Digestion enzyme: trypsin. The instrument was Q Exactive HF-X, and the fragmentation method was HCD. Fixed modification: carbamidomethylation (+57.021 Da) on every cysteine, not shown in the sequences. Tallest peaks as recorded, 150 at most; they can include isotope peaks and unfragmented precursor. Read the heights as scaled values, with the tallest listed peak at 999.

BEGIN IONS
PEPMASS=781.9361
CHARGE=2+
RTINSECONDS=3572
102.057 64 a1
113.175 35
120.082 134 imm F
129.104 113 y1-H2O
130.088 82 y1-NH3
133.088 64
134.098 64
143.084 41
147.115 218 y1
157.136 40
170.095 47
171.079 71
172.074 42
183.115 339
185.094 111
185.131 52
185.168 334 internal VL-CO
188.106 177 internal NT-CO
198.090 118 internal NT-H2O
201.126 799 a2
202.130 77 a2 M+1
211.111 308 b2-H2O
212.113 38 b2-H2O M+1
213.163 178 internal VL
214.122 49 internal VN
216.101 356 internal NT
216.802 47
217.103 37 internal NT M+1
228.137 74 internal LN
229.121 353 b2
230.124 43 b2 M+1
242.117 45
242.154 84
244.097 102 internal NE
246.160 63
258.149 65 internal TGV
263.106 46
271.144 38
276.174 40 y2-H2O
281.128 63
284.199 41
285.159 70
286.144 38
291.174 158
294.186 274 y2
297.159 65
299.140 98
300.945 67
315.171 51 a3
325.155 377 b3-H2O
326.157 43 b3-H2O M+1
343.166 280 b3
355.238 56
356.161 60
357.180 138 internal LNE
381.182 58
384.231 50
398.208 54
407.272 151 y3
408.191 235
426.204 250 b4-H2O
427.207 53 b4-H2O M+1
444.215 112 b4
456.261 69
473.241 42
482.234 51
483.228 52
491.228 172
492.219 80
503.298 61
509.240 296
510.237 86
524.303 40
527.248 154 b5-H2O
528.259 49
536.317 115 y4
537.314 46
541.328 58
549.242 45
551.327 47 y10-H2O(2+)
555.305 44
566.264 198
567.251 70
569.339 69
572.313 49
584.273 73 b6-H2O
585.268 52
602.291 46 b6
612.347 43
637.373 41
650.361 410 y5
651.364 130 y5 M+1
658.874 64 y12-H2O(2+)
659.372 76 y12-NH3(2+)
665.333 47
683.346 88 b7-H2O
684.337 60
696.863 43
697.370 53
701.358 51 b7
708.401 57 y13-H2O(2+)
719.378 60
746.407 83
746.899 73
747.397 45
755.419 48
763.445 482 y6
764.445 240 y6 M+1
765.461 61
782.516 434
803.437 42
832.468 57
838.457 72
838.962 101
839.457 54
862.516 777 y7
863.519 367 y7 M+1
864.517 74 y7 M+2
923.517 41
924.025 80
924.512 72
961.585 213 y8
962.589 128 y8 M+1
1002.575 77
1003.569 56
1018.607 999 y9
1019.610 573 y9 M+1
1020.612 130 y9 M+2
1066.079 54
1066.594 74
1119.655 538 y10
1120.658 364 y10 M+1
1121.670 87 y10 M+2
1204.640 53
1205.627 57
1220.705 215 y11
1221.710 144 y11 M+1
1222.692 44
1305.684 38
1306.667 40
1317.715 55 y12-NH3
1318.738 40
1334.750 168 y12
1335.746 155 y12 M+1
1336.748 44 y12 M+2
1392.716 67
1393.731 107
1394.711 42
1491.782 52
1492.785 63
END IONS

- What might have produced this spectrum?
  1) EVNTTGVVLNELFK - very strong

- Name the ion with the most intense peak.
  m/z 1018.607 represents y9, namely the last 9 residues (GVVLNELFK), charge 1+.